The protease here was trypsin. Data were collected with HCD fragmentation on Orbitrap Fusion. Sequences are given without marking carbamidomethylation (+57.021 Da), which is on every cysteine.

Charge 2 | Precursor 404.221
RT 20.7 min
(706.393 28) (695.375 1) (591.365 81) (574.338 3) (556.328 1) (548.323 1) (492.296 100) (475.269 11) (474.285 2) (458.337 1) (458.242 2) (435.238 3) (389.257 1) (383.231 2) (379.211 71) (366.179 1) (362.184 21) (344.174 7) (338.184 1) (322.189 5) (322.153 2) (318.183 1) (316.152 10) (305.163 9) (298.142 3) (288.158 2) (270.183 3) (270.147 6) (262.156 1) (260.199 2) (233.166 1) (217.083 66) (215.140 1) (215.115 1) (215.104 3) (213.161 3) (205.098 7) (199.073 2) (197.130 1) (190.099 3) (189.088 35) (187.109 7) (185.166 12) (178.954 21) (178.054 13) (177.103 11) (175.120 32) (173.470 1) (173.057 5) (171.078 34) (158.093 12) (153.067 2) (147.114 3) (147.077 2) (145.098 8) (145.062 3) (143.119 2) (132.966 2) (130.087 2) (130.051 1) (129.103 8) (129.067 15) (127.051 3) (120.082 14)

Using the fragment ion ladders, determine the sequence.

The precursor has m/z 404.221 and charge 2+, which gives a neutral mass of 806.427 Da.

y-ion ladder, read starting at the C-terminus, from H2O plus a proton (19.018):
y1 175.120: +156.102 = R
y2 322.189: +147.069 = F
y3 379.211: +57.022 = G
y4 492.296: +113.085 = L/I
y5 591.365: +99.069 = V
y6 706.393: +115.028 = D
The last y ion falls 101.04 short of MH+, which corresponds to T

b series, N-terminal end first, starting from the mass of a proton (1.007):
b2 217.083: +216.076 = a gap consistent with D + T, or E + S
b3 316.152: +99.069 = V

Calculated mass 806.429 Da; matched peptide TDVIGFR. The mass differences alone cannot distinguish L from I.

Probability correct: 0.99
Matched peaks:
175.120: y1
322.189: y2
379.211: y3
492.296: y4
591.365: y5
706.393: y6
217.083: b2
316.152: b3
158.093: y1-NH3
305.163: y2-NH3
362.184: y3-NH3
474.285: y4-H2O
475.269: y4-NH3
574.338: y5-NH3
199.073: b2-H2O
298.142: b3-H2O
189.088: a2
288.158: a3
177.103: internal GF-CO
185.166: internal VI-CO
187.109: internal DV-CO
205.098: internal GF
213.161: internal VI
215.104: internal DV
270.183: internal VIG
318.183: internal IGF
120.082: immonium F